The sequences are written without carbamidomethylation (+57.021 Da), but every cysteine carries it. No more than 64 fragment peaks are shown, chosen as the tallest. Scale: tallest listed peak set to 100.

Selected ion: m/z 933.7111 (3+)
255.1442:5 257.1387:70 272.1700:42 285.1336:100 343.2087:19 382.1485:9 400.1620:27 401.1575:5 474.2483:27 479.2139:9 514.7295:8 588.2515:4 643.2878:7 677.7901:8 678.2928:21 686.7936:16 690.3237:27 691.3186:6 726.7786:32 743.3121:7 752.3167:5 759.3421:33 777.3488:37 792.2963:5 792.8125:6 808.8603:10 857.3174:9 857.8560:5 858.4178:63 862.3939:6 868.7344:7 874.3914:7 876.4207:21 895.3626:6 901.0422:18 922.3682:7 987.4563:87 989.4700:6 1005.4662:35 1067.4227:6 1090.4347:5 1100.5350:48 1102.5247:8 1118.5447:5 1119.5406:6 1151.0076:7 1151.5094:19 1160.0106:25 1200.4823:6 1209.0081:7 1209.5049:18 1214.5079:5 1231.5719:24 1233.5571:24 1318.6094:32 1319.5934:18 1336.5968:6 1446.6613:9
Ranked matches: {"HFDSTGRSS[Phospho]AEGASMIEVS[Phospho]SEMAPR": "40%", "HFDSTGRS[Phospho]SAEGASMIEVS[Phospho]SEMAPR": "35%", "HFDS[Phospho]TGRSSAEGASMIEVS[Phospho]SEMAPR": "20%", "HFDST[Phospho]GRSSAEGASMIEVS[Phospho]SEMAPR": "5%"}
The doubt is over which residue is modified.
What each peak is under the best match: y2-NH3 = 255.1442, a2 = 257.1387, y2 = 272.1700, b2 = 285.1336, y3 = 343.2087, b3-H2O = 382.1485, b3 = 400.1620, y4 = 474.2483, b9-H3PO4++ = 479.2139, b10-H3PO4++ = 514.7295, b13-H3PO4++ = 643.2878, b14-H3PO4++ = 686.7936, y6 = 690.3237, y6 M+1 = 691.3186, b14-H2O++ = 726.7786, b15-H3PO4++ = 752.3167, y7-H3PO4 = 759.3421, b15-H2O++ = 792.2963, b16-H3PO4++ = 808.8603, y7 = 857.3174, b16++ = 857.8560, y8-H3PO4 = 858.4178, parent-H3PO4+++ = 901.0422, b17++ = 922.3682, y9-H3PO4 = 987.4563, y9-H2O = 1067.4227, y10-H3PO4 = 1100.5350, y22-H3PO4++ = 1151.5094, y22++ = 1200.4823, y23-H3PO4++ = 1209.0081, y23-H3PO4++ M+1 = 1209.5049, b12-H3PO4 = 1214.5079, y11-H3PO4 = 1231.5719, y12-H3PO4 = 1318.6094, y12-H3PO4 M+1 = 1319.5934, y14-H3PO4 = 1446.6613

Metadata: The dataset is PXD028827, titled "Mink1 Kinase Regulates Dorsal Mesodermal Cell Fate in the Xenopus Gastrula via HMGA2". The sample was taken from Xenopus tropicalis. Sample details: material: whole embryo lysate, soluble fraction; genotype: mink1 crispant; treatment: Cas9 with mink1 sgRNA injection; time: stage 11.5. What were the spectra measured on? LTQ Orbitrap Elite.